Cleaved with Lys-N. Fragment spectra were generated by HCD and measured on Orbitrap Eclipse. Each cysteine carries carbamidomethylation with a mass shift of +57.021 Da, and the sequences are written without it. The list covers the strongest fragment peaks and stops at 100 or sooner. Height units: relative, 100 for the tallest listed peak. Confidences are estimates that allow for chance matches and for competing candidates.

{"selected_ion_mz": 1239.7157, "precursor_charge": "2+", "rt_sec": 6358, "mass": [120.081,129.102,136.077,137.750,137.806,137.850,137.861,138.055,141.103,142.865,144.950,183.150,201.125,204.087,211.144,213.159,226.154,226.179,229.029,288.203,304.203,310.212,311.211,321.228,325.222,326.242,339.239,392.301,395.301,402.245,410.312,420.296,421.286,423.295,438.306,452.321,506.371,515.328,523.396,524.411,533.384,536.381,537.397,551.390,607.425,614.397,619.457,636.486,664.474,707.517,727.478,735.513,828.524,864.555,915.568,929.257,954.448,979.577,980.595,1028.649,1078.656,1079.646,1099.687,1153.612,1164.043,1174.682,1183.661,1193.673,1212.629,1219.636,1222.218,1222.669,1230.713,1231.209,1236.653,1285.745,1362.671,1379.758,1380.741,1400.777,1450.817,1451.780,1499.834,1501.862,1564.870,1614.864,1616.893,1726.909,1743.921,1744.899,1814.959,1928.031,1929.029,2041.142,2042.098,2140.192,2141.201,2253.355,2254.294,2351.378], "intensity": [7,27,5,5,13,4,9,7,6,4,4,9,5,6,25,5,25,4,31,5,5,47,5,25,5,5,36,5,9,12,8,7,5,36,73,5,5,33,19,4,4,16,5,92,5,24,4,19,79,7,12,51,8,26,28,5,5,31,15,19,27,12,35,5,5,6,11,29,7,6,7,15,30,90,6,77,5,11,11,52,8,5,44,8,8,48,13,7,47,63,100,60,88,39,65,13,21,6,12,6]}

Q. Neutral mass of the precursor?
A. Mass (neutral) 2477.417 Da, computed as (m/z − 1.00728) × 2.

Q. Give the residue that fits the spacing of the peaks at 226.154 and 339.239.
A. Measured gap 113.085 versus residue mass 113.084: a match to leucine or isoleucine (L/I).

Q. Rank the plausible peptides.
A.
#1 KPLVIIAEDVDGEALSTLVLNRL [99%]

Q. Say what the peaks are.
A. 288.20 (y2), 402.25 (y3), 515.33 (y4), 614.40 (y5), 727.48 (y6), 828.52 (y7), 915.57 (y8), 1028.65 (y9), 1099.69 (y10), 1285.75 (y12), 1400.78 (y13), 1499.83 (y14), 1614.86 (y15), 1743.92 (y16), 1814.96 (y17), 1928.03 (y18), 2041.14 (y19), 2140.19 (y20), 226.15 (b2), 339.24 (b3), 438.31 (b4), 551.39 (b5), 664.47 (b6), 735.51 (b7), 864.56 (b8), 979.58 (b9), 1078.66 (b10), 1193.67 (b11), 1379.76 (b13), 1726.91 (y16-NH3), 321.23 (b3-H2O), 420.30 (b4-H2O), 421.29 (b4-NH3), 533.38 (b5-H2O), 410.31 (a4), 523.40 (a5), 707.52 (a7), 1230.71 (parent-H2O++), 1231.21 (parent-NH3++), 183.15 (int(PL-CO)), 201.13 (int(LS)), 211.14 (int(PL)), 213.16 (int(LV)), 310.21 (int(PLV)), 326.24 (int(LVI)), 423.30 (int(PLVI)), 536.38 (int(PLVII)), 1929.03 (y18 isotope), 2141.20 (y20 isotope)

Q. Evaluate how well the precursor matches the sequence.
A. The error is +2.6 ppm, given a calculated m/z of 1239.7125.

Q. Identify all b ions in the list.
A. b2, b3, b4, b5, b6, b7, b8, b9, b10, b11 and b13.

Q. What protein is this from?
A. 60 kDa heat shock protein, mitochondrial (HSPD1, P10809), residues 269 to 291.

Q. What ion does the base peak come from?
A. Peak at m/z 1814.959, assigned y17: the last 17 residues (AEDVDGEALSTLVLNRL), charge 1+.